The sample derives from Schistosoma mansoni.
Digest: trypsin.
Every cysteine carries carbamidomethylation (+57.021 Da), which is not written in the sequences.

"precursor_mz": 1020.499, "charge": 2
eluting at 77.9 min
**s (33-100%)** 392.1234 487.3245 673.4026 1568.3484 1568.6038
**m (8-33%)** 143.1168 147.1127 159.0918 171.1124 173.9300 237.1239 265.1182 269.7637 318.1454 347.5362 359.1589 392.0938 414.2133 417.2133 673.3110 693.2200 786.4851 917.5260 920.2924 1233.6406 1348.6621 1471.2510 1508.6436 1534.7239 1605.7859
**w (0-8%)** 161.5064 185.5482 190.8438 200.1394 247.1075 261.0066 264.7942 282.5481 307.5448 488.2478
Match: AVYTAGEDGCVMLWNLLK - very strong, 99%
PTMs: only the fixed ones; Molecular formula: C91H142N22O27S2; Theoretical neutral mass: 2038.9856 Da; Explained intensity: 41%; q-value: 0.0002; Protein match: Striatin, putative (A0A3Q0KRZ7); Species: Schistosoma mansoni; Observed mass: 2038.983 Da; Order not fixed by the main ion series: A1-V2, Y3-T4, G6-E7, G9-V11, N15-L17
Marked peaks: y_1+ +K 147.1127, y_4+ +NLL 487.3245, y_5+ +W 673.4026, y_6+ +L 786.4851, y_7+ +M 917.5260, y_10+ +GCV 1233.6406, y_11+ +D 1348.6621, y_13+ +GE 1534.7239, y_14+ +A 1605.7859, b_2+ +AV 171.1124, b_4-H2O+ 417.2133, b_5-H2O+ 488.2478, a_2+ 143.1168, internal LWN 414.2133, Imm-W 159.0918